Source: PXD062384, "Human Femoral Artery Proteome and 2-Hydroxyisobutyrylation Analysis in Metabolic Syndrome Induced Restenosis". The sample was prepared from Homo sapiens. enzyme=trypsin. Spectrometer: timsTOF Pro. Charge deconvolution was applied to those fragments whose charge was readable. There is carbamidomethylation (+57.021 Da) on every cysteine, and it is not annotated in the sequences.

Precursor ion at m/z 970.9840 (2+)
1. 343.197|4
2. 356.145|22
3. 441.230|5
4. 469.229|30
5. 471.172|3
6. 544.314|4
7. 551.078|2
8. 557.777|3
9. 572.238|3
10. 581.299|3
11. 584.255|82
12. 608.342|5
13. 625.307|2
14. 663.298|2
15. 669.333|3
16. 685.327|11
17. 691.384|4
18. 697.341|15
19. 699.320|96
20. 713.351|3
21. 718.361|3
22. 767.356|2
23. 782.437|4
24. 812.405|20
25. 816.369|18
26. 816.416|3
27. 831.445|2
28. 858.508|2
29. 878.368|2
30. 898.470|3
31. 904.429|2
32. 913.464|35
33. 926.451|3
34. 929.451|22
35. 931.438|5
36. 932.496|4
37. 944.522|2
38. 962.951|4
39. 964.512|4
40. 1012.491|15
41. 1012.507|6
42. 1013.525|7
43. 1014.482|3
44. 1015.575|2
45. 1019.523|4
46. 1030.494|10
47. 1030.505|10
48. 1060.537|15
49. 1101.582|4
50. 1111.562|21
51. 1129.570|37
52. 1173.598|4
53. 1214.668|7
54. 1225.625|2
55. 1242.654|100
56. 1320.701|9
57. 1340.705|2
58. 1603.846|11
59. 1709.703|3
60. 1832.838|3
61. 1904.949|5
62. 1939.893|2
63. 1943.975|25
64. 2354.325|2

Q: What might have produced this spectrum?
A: RGNEDIMITVIPEEIDP
Posterior probability: 0.99
Not ruled out: nothing close

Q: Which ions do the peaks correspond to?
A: 356.145 int. PEE; 469.229 int. IPEE; 572.238 b5; 584.255 y5-H2O; 685.327 b6; 699.320 y6; 812.405 y7; 816.369 b7; 913.464 b16^2; 929.451 b8; 1012.491 b9-H2O; 1030.494 b9; 1111.562 b10-H2O; 1129.570 b10; 1225.625 b11-NH3; 1242.654 b11

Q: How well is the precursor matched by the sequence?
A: The error is -1.4 ppm, given a calculated m/z of 970.9853.